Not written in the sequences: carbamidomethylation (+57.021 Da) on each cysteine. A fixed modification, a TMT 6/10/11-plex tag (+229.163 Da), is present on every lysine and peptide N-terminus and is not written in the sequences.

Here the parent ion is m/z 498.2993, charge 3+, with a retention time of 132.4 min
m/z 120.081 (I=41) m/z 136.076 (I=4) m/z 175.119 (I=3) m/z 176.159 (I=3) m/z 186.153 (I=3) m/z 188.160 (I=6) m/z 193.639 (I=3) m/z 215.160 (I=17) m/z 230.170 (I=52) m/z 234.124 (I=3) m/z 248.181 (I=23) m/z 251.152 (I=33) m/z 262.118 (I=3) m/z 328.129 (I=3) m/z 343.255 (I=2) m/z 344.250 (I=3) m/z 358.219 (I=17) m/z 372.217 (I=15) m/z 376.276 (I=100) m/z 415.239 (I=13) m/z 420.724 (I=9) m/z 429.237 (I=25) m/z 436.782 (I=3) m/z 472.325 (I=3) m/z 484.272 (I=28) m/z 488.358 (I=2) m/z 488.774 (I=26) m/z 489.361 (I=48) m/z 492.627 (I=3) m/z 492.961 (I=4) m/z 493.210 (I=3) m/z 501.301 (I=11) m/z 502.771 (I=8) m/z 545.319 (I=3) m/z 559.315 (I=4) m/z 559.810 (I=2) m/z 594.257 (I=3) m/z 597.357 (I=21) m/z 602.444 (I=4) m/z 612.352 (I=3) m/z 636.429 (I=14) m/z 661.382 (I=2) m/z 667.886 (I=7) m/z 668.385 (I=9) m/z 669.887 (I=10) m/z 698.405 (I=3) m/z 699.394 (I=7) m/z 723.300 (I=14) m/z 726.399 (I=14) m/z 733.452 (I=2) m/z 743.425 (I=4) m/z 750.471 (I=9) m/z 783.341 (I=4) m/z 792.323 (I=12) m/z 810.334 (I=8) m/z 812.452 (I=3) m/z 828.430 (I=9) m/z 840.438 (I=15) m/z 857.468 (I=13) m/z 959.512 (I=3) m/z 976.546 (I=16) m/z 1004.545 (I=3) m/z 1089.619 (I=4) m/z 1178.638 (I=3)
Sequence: RDLENFLK [confident]
Monoisotopic mass: 1491.8815 Da
Error: -3.6 ppm
Matched intensity: 67%
Source protein: Utrophin (UTRN, P46939)
Organism: Homo sapiens
Neutral mass: 1491.876 Da
Peak identities: 120.08 -> F immonium, 193.64 -> b1++, 230.17 -> whole tag, 234.12 -> int(NF-CO), 251.15 -> b2++, 262.12 -> int(NF), 372.22 -> b4++, 376.28 -> y1, 420.72 -> b5-NH3++, 429.24 -> b5++, 484.27 -> b2-NH3, 489.36 -> y2, 492.63 -> prec-NH3+++, 492.96 -> prec-NH3+++ isotope, 501.30 -> b2, 502.77 -> b6++, 559.32 -> b7++, 597.36 -> b3-NH3, 636.43 -> y3, 726.40 -> b4-NH3, 733.45 -> y4-NH3, 743.43 -> b4, 750.47 -> y4, 840.44 -> b5-NH3, 857.47 -> b5, 976.55 -> a6, 1004.55 -> b6, 1089.62 -> y7-H2O

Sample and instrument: Sample: Homo sapiens. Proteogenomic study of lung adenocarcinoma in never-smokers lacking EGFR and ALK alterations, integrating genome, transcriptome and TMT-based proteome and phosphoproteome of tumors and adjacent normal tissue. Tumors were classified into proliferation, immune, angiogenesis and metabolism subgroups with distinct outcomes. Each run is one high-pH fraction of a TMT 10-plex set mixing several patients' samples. Digestion was done with trypsin. The fragmentation method was HCD, and the measurements were made on Q Exactive.